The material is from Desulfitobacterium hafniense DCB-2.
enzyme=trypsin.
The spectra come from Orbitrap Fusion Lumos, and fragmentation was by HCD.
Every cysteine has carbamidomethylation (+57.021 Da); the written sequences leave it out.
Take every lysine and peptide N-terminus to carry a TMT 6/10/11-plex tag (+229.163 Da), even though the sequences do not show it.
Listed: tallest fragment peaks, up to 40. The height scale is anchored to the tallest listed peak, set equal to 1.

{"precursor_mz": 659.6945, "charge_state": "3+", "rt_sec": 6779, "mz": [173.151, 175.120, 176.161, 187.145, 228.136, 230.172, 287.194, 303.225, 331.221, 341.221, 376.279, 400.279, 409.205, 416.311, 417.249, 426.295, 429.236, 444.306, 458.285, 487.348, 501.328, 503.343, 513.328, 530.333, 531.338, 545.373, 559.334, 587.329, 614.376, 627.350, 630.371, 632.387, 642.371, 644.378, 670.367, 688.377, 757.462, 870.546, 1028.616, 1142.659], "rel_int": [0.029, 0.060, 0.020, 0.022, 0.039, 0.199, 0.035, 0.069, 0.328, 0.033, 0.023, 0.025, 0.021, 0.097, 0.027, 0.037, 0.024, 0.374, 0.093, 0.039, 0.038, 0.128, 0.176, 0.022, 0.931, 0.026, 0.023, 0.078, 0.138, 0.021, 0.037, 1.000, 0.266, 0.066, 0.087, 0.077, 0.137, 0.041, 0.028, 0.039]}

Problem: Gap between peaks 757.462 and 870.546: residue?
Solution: The gap comes to 113.084. The residue that fits is leucine or isoleucine (L/I), residue mass 113.084.

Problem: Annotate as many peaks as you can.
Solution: y1 (175.120), y3 (417.249), y4 (530.333), y5 (644.378), y6 (757.462), y7 (870.546), y9 (1028.616), y11 (1142.659), b2 (458.285), b3 (587.329), b4 (688.377), y5-NH3 (627.350), b4-H2O (670.367), a3 (559.334), cleaved tag (230.172)

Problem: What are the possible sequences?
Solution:
* LDETM(+15.99)GGGTILNLLER | 99%

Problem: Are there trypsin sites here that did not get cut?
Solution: Missed sites: 0.

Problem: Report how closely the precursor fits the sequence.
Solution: Error in ppm: +8.4 (calculated m/z 659.6890).

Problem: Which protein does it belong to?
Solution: Flagellar biosynthesis protein FlhF (Dhaf_4133, B8FTQ0), residues 359 to 374.